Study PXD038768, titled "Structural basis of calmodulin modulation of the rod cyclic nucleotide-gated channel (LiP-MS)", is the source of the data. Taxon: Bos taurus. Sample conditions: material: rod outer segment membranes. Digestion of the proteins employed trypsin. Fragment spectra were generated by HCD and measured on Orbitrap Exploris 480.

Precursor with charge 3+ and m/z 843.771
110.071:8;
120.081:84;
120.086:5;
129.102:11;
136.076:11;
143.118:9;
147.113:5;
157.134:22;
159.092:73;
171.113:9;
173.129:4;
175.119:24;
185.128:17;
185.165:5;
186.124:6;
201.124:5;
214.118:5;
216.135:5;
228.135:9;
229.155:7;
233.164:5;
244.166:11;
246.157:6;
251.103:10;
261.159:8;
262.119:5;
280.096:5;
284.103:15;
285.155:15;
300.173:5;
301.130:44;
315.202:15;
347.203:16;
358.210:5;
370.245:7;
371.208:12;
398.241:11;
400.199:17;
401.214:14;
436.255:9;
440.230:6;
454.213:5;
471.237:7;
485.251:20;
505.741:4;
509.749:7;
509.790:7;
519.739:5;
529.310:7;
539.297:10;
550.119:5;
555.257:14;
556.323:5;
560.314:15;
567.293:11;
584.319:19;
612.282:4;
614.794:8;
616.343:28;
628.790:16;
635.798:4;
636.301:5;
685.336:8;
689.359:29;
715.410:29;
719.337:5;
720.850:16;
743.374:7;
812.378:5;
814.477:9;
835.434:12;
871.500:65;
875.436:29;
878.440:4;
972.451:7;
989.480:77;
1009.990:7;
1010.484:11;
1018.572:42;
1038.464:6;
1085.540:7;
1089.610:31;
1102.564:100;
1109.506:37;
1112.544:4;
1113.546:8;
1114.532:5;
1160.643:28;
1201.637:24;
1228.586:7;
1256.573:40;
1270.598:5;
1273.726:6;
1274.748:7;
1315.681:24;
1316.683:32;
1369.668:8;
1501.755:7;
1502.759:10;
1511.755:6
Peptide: VANILHDDC(cam)AFLAAFGVVSKPER (confidence 0.99)
Elemental formula: C113H177N31O33S | Calculated monoisotopic mass: 2528.2846 Da | Share of listed intensity explained: 45% | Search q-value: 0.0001 | Protein's organism: Bos taurus | Measured neutral mass: 2528.291 Da
Peak labels:
H immonium	110.071
F immonium	120.081
a2	143.118
b2	171.113
y1	175.119
int SK	216.135
int NI	228.135
int FL-CO	233.164
int FL	261.159
b3	285.155
int VSK	315.202
y6²⁺	358.210
a4	370.245
b4	398.241
y3	401.214
y8²⁺	436.255
y9²⁺	509.790
b9²⁺	519.739
y4	529.310
b10²⁺	555.257
y5	616.343
b11²⁺	628.790
b12²⁺	685.336
y6	715.410
b13²⁺	720.850
y7	814.477
y8	871.500
y16-NH3²⁺	875.436
b8	878.440
y18²⁺	1009.990
y18²⁺ M+1	1010.484
y9	1018.572
b9	1038.464
y10	1089.610
b10	1109.506
y11	1160.643
a11	1228.586
b11	1256.573
y12	1273.726
b12	1369.668
Apparently also in the isolation window: AIWNVINWENVTAR, 2+, precursor 843.44. Ions: b2 185.128, y2 246.157, y3 347.203, b3 371.208, b4 485.251, y5 560.314, b5 584.319, y6 689.359, y8 989.480, y9 1102.564, y10 1201.637, y11 1315.681, y12 1501.755